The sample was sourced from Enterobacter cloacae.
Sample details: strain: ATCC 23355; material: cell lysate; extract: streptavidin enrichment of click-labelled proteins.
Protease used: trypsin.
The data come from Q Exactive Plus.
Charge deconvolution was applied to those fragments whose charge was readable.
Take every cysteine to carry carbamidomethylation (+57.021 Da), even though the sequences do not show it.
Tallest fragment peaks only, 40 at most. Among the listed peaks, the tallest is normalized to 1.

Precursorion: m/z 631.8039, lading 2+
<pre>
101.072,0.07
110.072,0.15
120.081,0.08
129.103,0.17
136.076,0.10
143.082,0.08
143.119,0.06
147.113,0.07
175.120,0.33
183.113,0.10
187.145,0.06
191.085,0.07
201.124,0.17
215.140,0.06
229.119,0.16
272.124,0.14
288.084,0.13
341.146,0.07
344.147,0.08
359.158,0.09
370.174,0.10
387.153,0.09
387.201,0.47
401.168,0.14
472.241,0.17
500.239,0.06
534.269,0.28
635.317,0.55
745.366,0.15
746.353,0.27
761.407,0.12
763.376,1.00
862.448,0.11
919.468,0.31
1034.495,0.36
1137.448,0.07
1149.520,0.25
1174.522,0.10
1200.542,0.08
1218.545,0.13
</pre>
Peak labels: 763.38 = y6 | 635.32 = y5 | 387.20 = y3 | 1034.50 = y9 | 175.12 = y1 | 919.47 = y8 | 534.27 = y4 | 746.35 = y6-NH3 | 1149.52 = y10 | 472.24 = a5 | 201.12 = a2 | 229.12 = b2 | 745.37 = y6-H2O | 401.17 = b4 | 272.12 = internal-DGV | 288.08 = internal-DDG | 862.45 = y7 | 370.17 = y3-NH3 | 387.15 = internal-DDGV | 120.08 = Imm-F | 344.15 = b3 | 101.07 = Imm-Q | 500.24 = b5
Suggested sequence: LDDGVQTFPDR (99%)
Mods: none
Formula: C54H83N15O20
Theoretical neutral mass: 1261.5939 Da
Explained intensity: 78%
Bond coverage: 9 of 10
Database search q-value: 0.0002
Neutral mass: 1261.593 Da
Residues whose order the peaks leave open: P9-D10